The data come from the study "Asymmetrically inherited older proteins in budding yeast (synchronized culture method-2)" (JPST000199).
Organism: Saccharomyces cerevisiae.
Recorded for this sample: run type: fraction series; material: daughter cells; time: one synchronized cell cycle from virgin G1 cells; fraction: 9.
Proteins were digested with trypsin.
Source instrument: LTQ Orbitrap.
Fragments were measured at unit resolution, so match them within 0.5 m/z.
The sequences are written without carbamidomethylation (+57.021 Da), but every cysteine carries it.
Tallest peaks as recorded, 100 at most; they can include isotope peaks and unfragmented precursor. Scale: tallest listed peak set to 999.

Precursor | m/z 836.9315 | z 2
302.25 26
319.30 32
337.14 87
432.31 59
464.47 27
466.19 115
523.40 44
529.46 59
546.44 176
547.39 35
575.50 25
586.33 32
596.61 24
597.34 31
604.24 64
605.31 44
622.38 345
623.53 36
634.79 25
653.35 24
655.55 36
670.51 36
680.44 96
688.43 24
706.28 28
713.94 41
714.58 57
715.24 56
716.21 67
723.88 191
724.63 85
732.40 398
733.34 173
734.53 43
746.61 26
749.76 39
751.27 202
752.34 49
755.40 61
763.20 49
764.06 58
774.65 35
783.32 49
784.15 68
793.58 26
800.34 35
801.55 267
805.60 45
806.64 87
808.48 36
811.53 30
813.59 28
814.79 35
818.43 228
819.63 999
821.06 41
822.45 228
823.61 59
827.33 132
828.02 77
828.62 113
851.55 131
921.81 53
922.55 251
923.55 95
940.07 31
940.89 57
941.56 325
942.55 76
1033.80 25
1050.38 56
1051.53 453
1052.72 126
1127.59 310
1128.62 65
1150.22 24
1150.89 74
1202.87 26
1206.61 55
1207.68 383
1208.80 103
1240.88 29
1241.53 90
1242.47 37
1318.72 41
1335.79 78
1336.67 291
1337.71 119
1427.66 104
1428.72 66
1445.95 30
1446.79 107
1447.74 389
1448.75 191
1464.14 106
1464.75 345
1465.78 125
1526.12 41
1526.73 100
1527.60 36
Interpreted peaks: y6 (851.55), y7 (922.55), y8 (1051.53), y10 (1207.68), y11 (1336.67), y12 (1464.75), y13^2 (801.55), b3 (337.14), b4 (466.19), b6 (622.38), b7 (751.27), b8 (822.45), y11-18 (1318.72), y12-18 (1446.79), y12-17 (1447.74), y12-18^2 (723.88), b3-18 (319.30), precursor-18^2 (828.02), b6 M+1 (623.53), b7 M+1 (752.34), b8 M+1 (823.61), y7 M+1 (923.55), y8 M+1 (1052.72), y10 M+1 (1208.80), y11 M+1 (1337.71), y12-17 M+1 (1448.75), y12 M+1 (1465.78)
Proposed sequence: AHQEGVEALWNWVK[+6.0201]
Probability correct: 99%
Close rivals: none close
Calculated monoisotopic mass: 1671.8465 Da
Mass error: +1.2 ppm
Bonds covered: 7 of 13
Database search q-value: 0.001